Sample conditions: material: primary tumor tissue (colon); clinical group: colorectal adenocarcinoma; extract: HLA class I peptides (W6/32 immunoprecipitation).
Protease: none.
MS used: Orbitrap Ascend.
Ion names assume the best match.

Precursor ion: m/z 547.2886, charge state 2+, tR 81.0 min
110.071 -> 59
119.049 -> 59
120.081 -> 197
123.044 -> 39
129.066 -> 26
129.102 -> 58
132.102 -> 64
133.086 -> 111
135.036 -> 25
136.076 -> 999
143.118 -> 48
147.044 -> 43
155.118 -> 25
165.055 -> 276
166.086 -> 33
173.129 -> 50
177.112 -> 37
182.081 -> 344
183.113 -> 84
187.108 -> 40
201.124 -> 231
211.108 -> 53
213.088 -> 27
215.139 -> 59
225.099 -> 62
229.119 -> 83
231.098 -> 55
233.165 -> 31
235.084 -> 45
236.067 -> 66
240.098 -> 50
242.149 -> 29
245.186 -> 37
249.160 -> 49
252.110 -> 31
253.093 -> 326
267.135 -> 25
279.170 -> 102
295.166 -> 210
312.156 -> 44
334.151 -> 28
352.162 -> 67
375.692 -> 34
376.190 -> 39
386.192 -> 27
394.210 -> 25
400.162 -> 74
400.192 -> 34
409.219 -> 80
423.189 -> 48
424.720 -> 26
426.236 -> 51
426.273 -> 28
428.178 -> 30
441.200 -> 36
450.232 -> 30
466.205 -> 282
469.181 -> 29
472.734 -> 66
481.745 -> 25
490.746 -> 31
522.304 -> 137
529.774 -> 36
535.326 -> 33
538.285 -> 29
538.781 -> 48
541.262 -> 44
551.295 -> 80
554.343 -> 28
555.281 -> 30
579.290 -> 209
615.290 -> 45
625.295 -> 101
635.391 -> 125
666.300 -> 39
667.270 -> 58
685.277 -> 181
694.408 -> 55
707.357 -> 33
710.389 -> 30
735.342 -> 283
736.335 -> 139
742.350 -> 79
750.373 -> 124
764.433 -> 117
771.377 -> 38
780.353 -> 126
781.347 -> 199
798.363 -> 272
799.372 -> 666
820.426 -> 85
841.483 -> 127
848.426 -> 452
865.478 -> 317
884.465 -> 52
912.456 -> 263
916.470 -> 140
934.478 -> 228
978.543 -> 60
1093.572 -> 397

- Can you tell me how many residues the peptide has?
  The peptide has 9 residues.

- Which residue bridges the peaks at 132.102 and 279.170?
  The spacing comes out at 147.068. That corresponds to phenylalanine (F), residue mass 147.068.

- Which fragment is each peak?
  - 132.102: y1 +L
- 279.170: y2 +F
- 694.408: y6
- 841.483: y7 +F
- 978.543: y8 +H
- 253.093: b2 +DH
- 400.162: b3 +F
- 615.290: b5 +SK
- 481.745: b8++ +SLF
- 235.084: b2-H2O
- 469.181: b4-H2O
- 472.734: b8-H2O++
- 225.099: a2
- 538.285: parent-H2O++
- 538.781: parent-NH3++
- 1093.572: parent
- 110.071: imm H
- 120.081: imm F

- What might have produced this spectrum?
  * DHFSKSLFL [99%]

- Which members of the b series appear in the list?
  b2, b3, b5 and b8.

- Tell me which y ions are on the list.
  y1, y2, y6, y7 and y8.

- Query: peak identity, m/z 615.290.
  m/z 615.290 = b5; the first 5 residues (DHFSK), charge 1+.